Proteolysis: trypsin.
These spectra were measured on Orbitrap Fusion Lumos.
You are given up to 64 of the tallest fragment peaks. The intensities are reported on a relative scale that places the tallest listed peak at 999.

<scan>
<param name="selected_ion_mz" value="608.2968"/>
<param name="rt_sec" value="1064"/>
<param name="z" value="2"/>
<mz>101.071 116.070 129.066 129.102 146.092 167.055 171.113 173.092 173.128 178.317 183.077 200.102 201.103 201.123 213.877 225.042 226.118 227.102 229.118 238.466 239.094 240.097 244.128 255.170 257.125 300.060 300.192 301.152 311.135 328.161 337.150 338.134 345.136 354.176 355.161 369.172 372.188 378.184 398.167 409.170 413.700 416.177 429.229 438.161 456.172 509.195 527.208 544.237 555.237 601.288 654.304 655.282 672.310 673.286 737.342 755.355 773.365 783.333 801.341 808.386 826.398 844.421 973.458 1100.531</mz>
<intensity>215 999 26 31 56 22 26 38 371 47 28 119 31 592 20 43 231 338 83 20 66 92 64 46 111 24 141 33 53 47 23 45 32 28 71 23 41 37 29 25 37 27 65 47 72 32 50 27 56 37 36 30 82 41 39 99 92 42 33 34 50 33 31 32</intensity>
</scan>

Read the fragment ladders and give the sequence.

A neutral mass of 1214.579 Da follows from the precursor at m/z 608.2968 with charge 2+.

For the y series, read from the C-terminus and start from water plus a proton (19.018):
y1 116.070: +97.052 = P
y2 244.128: +128.058 = Q
y3 372.188: +128.060 = Q
Last y ion to whole peptide (MH+): 843.40 = a gap (residues unknown)

b ions: N-terminus first, starting mass one proton (1.007):
b2 201.123: +200.116 = a gap consistent with L/I + S, or T + V
b3 300.192: +99.069 = V
b4 429.229: +129.037 = E
b6 601.288: +172.059 = a gap consistent with D + G
b7 672.310: +71.022 = A
b8 773.365: +101.055 = T
b 1100.531: +327.166 = a gap (residues unknown)
Final b -> MH+ less water: 97.04 = P

Across the two ladders, b 773.365 to the complement of y 372.188: 71.04 = A

Partial sequence: [200.116]VE[172.059]ATAQQP.

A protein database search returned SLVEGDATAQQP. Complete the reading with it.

- SL: calculated 200.116, observed 200.116
- GD: calculated 172.048, observed 172.059
The whole peptide comes to 1214.578 Da, against 1214.579 measured.

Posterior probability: 0.99
Assigned peaks: {"y1+": 116.070, "b2+": 201.123, "a2+": 173.128, "y2-NH3+": 227.102, "y2-H2O+": 226.118, "imm Q": 101.071, "b3+": 300.192, "internal AQ": 200.102, "internal QQ": 257.125, "b8-H2O+": 755.355, "b8+": 773.365, "internal VE": 229.118, "b7+": 672.310, "y3-NH3+": 355.161, "b4+": 429.229, "y2+": 244.128, "b9-H2O+": 826.398, "internal AQQ": 328.161, "y3+": 372.188, "internal AT": 173.092, "b6+": 601.288, "b7-H2O+": 654.304, "internal TAQ": 301.152, "b11+": 1100.531, "internal AQ M+1": 201.103, "y3-H2O+": 354.176}